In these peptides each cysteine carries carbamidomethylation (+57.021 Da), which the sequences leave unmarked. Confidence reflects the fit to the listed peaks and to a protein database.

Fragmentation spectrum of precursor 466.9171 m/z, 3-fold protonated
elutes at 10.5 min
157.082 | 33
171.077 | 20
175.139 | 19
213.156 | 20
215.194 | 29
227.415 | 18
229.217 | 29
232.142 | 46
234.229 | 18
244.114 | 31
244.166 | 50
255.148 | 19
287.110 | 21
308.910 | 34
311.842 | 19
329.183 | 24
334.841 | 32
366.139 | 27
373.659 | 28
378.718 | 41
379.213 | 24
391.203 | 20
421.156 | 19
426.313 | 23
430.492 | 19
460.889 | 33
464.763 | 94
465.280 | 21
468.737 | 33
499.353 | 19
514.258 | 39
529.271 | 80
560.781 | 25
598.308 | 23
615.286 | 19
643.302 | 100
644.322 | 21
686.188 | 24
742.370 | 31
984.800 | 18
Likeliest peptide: RLEDEVKGGGNPK
Reliability: highly likely
Mods: none
Theoretical neutral mass: 1397.7263 Da
Precursor error: +2.3 ppm
Intensity explained: 29%
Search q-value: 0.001
Organism: Akkermansia muciniphila
Order not shown by the fragments: R1-D4, G8-N11, P12-K13
What each peak is: y2 244.166, y6 529.271, y7++ 329.183, y8++ 378.718, b4 514.258, b5 643.302, b6 742.370

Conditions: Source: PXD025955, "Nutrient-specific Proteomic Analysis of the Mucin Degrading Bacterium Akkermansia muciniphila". organism=Akkermansia muciniphila ATCC BAA-835. Digestion of the proteins employed trypsin.